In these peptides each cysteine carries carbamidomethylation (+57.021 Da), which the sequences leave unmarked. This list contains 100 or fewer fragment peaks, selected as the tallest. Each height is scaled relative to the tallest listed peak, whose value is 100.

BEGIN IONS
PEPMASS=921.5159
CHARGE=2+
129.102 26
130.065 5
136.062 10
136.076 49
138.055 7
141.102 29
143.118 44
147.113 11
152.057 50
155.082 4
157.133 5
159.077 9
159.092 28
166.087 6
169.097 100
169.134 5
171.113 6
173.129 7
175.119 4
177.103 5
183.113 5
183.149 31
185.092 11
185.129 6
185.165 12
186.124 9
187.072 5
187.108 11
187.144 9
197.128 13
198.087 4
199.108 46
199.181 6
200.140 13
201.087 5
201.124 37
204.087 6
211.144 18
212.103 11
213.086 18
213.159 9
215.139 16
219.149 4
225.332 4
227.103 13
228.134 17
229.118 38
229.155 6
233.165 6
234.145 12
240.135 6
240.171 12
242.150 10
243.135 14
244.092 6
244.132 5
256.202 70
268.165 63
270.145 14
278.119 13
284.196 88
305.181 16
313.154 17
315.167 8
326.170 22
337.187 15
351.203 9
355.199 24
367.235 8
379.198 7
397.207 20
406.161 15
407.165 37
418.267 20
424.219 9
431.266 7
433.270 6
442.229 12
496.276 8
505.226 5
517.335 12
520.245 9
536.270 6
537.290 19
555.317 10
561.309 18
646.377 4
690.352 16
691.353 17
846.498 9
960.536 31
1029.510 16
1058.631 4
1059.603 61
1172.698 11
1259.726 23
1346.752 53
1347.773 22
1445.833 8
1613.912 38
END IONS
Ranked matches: {"VEPAVSSIVNSIQ(+0.98)VLASK": 0.98}
Mods: deamidation on Q13
Calculated mass: 1841.0146 Da
Explained intensity: 38%
Backbone bonds with an ion: 15 of 17
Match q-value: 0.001
Taxon: Mus musculus
Precursor neutral mass: 1841.017 Da
Residues whose order the peaks leave open: V1-E2, S11-I12
Fragment ions:
y1-H2O: 129.10
y1: 147.11
a2: 201.12
b2: 229.12
y2: 234.15
internal PAV: 268.17
internal VLA: 284.20
y3: 305.18
internal NSI: 315.17
b3: 326.17
internal PAVS: 355.20
b4-H2O: 379.20
b4: 397.21
y4: 418.27
internal PAVSS: 442.23
b5: 496.28
y5: 517.34
internal PAVSSI: 555.32
y6: 646.38
y8: 846.50
y9: 960.54
y10: 1059.60
y11: 1172.70
y12: 1259.73
y13: 1346.75
y14: 1445.83
y16: 1613.91

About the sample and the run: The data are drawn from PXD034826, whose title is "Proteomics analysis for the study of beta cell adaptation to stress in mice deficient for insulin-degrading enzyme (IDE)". The biological source of the sample is Mus musculus. Sample details: strain: NOD; material: pancreatic islets. The digestion used trypsin. Instrument of acquisition: timsTOF. Fragment m/z values are singly charged equivalents where a charge could be assigned, and as recorded otherwise.